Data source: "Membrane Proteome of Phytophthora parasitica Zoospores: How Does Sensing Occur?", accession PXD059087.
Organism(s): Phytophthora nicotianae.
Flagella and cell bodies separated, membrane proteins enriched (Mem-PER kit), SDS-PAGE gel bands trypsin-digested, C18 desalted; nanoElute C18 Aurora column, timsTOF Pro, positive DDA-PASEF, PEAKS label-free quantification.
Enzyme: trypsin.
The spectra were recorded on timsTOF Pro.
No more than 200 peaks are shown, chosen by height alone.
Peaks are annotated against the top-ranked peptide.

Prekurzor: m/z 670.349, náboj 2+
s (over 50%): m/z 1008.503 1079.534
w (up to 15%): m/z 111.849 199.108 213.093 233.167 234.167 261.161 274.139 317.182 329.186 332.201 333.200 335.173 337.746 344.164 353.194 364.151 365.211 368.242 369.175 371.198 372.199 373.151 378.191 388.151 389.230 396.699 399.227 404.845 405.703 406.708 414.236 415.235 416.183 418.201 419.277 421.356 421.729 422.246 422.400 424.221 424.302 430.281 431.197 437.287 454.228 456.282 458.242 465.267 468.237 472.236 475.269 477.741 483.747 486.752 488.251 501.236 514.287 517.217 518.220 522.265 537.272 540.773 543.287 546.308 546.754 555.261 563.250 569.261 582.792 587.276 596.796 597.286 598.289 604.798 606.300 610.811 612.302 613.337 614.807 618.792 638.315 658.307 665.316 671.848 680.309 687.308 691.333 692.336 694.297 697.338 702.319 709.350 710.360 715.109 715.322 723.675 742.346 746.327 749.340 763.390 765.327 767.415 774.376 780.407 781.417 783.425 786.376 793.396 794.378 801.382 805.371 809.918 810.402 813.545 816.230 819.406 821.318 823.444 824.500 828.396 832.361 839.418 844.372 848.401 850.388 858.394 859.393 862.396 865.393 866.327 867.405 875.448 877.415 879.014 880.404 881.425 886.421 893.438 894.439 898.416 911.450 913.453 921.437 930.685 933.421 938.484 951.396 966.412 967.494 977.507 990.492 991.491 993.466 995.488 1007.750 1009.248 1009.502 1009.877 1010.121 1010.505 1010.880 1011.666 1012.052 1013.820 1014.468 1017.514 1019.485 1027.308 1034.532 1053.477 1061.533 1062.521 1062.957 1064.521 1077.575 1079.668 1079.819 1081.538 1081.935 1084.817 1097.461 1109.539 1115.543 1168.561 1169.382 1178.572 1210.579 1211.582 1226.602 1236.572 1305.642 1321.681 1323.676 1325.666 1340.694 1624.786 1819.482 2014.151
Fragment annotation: y10 1008.503, y11 1079.534, y8 810.402, y10 isotope 1009.502, y9 911.450, b2 261.161, y7 709.350, y6 638.315, y11-H2O 1061.533, y10-H2O 990.492, b3 332.201, y11-NH3 1062.521, y10 2nd isotope 1010.505, y12 1226.602, y4 422.246, y5 537.272, a2 233.167, b6-H2O 613.337, y9-NH3 894.439, y7 isotope 710.360, y12-H2O++ 604.798, y8-H2O++ 396.699, y7-H2O 691.333, int. TTA 274.139, y9-H2O 893.438, y7-H2O isotope 692.336, y10-H2O isotope 991.491, y8++ 405.703, int. PT 199.108
Likeliest peptide: LFAPTTATDGAFK (99%)
Mods: none | Theoretical neutral mass: 1338.6820 Da | Share of listed intensity explained: 68% | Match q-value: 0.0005 | Measured neutral mass: 1338.683 Da